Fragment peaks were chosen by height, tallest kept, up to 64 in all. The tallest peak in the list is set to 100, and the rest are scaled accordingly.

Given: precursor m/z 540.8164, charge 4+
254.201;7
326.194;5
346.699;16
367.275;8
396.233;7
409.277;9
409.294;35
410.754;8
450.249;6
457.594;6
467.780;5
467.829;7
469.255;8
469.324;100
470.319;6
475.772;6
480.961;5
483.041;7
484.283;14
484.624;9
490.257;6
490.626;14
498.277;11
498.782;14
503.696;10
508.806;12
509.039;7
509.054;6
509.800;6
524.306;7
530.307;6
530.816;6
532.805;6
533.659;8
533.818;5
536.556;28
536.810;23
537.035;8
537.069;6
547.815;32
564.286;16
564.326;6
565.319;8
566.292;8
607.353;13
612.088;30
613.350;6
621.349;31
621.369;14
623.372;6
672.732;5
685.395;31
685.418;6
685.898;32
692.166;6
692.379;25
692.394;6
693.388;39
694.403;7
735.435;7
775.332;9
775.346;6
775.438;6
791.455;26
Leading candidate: [+42.0106]-ATRRALHFVFKVKNRFQ [0.90]
PTMs: acetylation on the N-terminus; Calculated mass: 2159.2228 Da; Error: +6.3 ppm; Cleavages seen: 7 of 16; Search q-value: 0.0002; From protein: Glyoxalase domain-containing protein 4 (Glod4, Q9CPV4); Residues: 2-18; Protein's organism: Mus musculus; Residues the ladder does not order: A1-F8, R15-Q17
Ion assignments: 685.90 -> b11++ iso1, 547.82 -> b9++, 621.35 -> b10++, 685.40 -> b11++, 536.56 -> precursor-NH3++++, 791.46 -> y6, 692.38 -> y5, 536.81 -> precursor-NH3++++ iso1, 564.29 -> y4, 346.70 -> y5++, 498.28 -> b8++, 469.26 -> ALHF internal, 396.23 -> y6++, 694.40 -> b6-NH3, 450.25 -> y3, 533.82 -> y8++

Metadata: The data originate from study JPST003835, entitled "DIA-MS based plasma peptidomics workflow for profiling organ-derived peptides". Sample species: Mus musculus. Sample conditions: material: liver; extract: endogenous peptide extract. The experiment did not involve protease digestion of the sample. Spectra were acquired on timsTOF HT.